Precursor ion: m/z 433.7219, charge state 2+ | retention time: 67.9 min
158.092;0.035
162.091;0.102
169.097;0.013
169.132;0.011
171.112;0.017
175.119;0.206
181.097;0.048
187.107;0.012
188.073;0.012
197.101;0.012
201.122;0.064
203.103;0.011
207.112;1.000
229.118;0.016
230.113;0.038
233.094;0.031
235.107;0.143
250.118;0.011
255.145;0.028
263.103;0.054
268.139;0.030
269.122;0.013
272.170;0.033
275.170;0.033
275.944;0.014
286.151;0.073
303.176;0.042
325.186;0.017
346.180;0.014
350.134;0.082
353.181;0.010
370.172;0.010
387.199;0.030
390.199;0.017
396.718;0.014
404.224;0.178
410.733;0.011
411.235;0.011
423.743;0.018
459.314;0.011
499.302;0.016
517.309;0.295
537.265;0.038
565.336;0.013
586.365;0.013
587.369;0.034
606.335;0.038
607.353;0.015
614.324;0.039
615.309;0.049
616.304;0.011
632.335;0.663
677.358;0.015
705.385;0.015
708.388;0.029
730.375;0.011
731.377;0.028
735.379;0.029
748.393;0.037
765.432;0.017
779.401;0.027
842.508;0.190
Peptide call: SFDLTQR 0.99
Calculated mass: 865.4294 Da; Precursor error: -0.2 ppm; Backbone bonds with an ion: 6 of 6; Protein match: Outer membrane protein OprM (oprM, Q51487); Taxon: Pseudomonas aeruginosa; Neutral mass: 865.429 Da; Residues the ladder does not order: none
What each peak is:
* 158.092 = y1-NH3
* 175.119 = y1
* 201.122 = internal-DL-CO
* 207.112 = a2
* 229.118 = internal-DL
* 230.113 = internal-TQ
* 235.107 = b2
* 263.103 = internal-FD
* 286.151 = y2-NH3
* 303.176 = y2
* 350.134 = b3
* 387.199 = y3-NH3
* 404.224 = y3
* 499.302 = y4-H2O
* 517.309 = y4
* 614.324 = y5-H2O
* 615.309 = y5-NH3
* 632.335 = y5
* 779.401 = y6

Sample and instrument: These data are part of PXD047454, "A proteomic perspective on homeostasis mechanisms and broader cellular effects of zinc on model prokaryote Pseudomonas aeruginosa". Origin (species): Pseudomonas aeruginosa PAO1. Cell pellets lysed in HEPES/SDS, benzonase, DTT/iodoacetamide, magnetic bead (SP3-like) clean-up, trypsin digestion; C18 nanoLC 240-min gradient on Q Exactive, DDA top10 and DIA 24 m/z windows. Conditions of this sample: material: cells; medium: M9 minimal medium; time: 16 h (mid-log phase). Peptides were produced with trypsin as the protease. MS instrument: Q Exactive.